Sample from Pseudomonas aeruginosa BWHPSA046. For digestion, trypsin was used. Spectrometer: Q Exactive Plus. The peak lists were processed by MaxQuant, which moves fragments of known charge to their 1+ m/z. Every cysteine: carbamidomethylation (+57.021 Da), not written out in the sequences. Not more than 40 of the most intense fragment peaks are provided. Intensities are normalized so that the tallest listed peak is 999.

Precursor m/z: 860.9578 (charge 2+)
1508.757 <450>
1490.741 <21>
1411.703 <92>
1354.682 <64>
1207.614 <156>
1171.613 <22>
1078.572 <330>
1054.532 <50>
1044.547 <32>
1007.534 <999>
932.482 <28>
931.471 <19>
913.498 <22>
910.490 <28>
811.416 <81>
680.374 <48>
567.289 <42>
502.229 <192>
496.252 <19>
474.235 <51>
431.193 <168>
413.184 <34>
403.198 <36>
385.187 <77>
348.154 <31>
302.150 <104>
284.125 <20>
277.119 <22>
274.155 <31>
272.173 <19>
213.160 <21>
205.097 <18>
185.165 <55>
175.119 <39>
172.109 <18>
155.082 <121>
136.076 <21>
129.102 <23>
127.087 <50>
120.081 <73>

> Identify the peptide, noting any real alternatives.
LVPGFEAPVMLAYSAR
Chance of being right: 99%
Other candidates: none

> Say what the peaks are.
y1 (175.119), y4 (496.252), y5 (567.289), y6 (680.374), y7 (811.416), y9 (1007.534), y10 (1078.572), y11 (1207.614), y12 (1354.682), y13 (1411.703), y14 (1508.757), b2 (213.160), y14-H2O (1490.741), a2 (185.165), internal PG-CO (127.087), internal PG (155.082), internal GF (205.097), internal FE (277.119), internal PGF (302.150), internal FEA (348.154), internal PGFE (431.193), internal PGFEA (502.229), immonium F (120.081), immonium Y (136.076)